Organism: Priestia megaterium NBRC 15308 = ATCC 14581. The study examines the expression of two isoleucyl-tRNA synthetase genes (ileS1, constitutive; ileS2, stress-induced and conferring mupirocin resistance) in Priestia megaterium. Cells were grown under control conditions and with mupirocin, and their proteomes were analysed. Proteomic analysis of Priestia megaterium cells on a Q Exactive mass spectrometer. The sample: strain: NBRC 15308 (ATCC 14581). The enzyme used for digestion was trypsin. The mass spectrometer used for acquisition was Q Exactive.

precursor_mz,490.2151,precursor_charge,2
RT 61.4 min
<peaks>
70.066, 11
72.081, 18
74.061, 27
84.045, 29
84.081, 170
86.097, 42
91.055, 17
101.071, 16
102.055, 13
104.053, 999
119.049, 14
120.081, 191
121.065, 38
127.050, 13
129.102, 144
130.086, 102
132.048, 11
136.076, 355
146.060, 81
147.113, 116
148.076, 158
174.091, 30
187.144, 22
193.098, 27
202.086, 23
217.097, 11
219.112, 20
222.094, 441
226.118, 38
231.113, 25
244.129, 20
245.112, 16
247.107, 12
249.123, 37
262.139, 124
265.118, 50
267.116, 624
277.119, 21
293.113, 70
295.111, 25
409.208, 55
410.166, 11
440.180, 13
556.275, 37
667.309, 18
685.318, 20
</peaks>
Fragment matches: 104.053: imm. M | 267.116: a2 | 136.076: imm. Y | 120.081: imm. F | 84.081: imm. K-NH3 | 129.102: y1-H2O | 262.139: y2 | 147.113: y1 | 130.086: y1-NH3 | 293.113: int YE | 409.208: y3 | 265.118: int YE-CO | 556.275: y4 | 249.123: int EF-CO | 84.045: imm. E-H2O | 295.111: b2 | 277.119: int EF | 685.318: y5 | 244.129: y2-H2O | 667.309: y5-H2O | 245.112: y2-NH3 | 440.180: int YEF | 102.055: imm. E
Putative peptide: MYEFFDK - confident, 99%
Chemical formula: C47H62N8O13S
Matched intensity: 75%
Backbone bonds with an ion: 5 of 6
Measured neutral mass: 978.416 Da